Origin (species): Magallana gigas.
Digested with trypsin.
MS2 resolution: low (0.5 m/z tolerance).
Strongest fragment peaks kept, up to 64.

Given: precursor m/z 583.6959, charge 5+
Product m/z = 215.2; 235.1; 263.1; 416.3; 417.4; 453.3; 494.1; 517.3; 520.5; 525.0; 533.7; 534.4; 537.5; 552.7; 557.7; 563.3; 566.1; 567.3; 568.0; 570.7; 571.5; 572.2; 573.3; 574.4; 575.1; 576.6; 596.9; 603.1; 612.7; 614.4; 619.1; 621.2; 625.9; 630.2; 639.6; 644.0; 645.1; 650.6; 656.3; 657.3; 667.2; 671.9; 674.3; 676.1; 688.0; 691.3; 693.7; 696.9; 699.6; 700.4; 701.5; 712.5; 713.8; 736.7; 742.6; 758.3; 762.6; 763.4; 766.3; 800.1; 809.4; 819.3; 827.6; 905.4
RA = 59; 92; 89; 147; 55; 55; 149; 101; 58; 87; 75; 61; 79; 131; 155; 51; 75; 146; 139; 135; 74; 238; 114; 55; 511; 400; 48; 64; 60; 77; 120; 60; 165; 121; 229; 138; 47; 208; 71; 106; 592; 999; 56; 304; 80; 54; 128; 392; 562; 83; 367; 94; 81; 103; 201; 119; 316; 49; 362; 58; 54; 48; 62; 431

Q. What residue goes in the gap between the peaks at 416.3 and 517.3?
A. The gap amounts to 101.0; the matching residue is threonine (T) at residue mass 101.0.

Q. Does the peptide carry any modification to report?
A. Yes, as follows: oxidation on M19.

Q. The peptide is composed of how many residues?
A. 24 residues in total.

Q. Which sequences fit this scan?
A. ITQFEAEFLDHVKGHQQEM(+15.99)LTQIR
Est. probability: 0.98

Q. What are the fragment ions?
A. 699.6 is y17+++, 766.3 is y19+++, 762.6 is b19+++, 650.6 is y16+++ or y10++, 742.6 is y18+++ or y12++, 416.3 is y3, 630.2 is y5, 619.1 is b5, 517.3 is y4, 215.2 is b2, 417.4 is y3 iso1, 819.3 is b7